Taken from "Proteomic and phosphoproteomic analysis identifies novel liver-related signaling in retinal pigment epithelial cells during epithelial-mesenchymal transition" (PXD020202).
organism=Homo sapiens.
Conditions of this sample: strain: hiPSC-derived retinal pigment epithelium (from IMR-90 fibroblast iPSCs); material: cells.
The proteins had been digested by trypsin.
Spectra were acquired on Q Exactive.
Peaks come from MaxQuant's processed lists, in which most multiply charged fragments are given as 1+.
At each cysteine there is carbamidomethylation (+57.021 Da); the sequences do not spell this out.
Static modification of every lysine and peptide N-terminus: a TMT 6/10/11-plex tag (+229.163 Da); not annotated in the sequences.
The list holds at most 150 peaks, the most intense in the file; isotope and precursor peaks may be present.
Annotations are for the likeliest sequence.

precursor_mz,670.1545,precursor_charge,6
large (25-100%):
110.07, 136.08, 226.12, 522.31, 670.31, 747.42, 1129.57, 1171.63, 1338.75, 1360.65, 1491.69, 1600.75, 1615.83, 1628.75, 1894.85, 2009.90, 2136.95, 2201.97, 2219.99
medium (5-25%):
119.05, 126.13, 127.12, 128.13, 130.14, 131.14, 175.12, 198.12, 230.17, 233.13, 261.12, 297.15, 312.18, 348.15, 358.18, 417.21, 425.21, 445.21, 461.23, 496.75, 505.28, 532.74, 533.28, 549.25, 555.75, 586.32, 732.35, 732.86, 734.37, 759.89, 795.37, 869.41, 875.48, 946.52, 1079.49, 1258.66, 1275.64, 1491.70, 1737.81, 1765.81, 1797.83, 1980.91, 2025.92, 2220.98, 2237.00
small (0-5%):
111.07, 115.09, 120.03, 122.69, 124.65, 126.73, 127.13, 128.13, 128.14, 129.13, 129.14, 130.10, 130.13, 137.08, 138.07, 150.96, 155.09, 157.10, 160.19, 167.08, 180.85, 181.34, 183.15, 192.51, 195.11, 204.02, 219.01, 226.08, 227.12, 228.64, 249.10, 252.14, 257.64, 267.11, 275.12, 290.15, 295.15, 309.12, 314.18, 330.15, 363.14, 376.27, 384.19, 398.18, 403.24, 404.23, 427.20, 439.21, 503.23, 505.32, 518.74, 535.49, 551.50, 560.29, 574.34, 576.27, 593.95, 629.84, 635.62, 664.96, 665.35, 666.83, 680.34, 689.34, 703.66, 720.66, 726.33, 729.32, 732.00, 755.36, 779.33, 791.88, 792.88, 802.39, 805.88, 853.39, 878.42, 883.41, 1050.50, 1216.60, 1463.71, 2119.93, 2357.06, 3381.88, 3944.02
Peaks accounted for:
mz,ion
2219.99,b18-H2O
747.42,y6
1628.75,b13
522.31,y4
110.07,immonium H
1615.83,y14
136.08,immonium Y
1491.69,b12
2136.95,b17
1894.85,b15
1600.75,a13
1129.57,b8
1171.63,y10
1360.65,b11
226.12,int PQ
533.28,b3
1797.83,y31-H2O++
175.12,y1
946.52,y8
1765.81,b14
445.21,int PPYS
586.32,y10++
348.15,int PYS
875.48,y7
505.28,a3
2220.98,b18-H2O isotope
128.13,reporter
1258.66,y11
1737.81,a14
312.18,y2
230.17,tag ion
233.13,int YP-CO
126.13,reporter
127.12,reporter
130.14,reporter
261.12,int YP
358.18,int YPP
297.15,int PQA
131.14,reporter
198.12,int PQ-CO
759.89,y13++
425.21,int PQAQ
1216.60,b9
130.13,reporter
2119.93,b17-NH3
129.14,reporter
128.13,reporter
883.41,b14++
129.13,reporter
267.11,int HE
629.84,y11++
275.12,int HH
295.15,y2-NH3
404.23,b2
384.19,int SPQA
127.13,reporter
111.07,immonium H isotope
805.88,b13-H2O++
227.12,int PQ isotope
195.11,int PP
137.08,immonium Y isotope
249.10,int HE-H2O
330.15,int PYS-H2O
128.14,reporter
Candidate sequences:
#1 SSEPVREDSSGMHHENQTYPPYSPQAQPQPIHR [99%]
Modified residues: only the fixed ones; Intensity explained: 70%; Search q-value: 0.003; Protein's organism: Homo sapiens